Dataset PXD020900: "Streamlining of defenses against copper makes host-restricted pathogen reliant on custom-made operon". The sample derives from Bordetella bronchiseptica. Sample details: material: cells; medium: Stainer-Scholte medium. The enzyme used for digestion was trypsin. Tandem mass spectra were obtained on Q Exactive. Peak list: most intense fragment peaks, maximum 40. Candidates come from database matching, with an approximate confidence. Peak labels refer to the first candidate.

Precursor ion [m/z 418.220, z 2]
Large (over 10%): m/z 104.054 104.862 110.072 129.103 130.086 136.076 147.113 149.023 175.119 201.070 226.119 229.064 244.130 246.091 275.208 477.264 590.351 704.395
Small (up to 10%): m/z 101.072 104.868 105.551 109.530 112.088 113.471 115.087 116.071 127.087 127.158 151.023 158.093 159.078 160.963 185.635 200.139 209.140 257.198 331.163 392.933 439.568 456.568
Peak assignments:
| m/z | ion |
|---|---|
| 147.113 | y1 |
| 275.208 | y2 |
| 477.264 | y4 |
| 590.351 | y5 |
| 704.395 | y6 |
| 246.091 | b2 |
| 129.103 | y1-H2O |
| 130.086 | y1-NH3 |
| 257.198 | y2-H2O |
| 229.064 | b2-NH3 |
| 244.130 | DK internal |
| 331.163 | SDK internal |
| 104.054 | imm(M) |
Leading candidate: MNLSDKK [very high]
Chemical formula: C34H62N10O12S | Share of listed intensity explained: 60% | Bonds covered: 5 of 6 | Source protein: Citrate synthase (gltA, A0ABR4RII2) | Position in protein: 1-7 | Taxon: Bordetella bronchiseptica | Measured neutral mass: 834.425 Da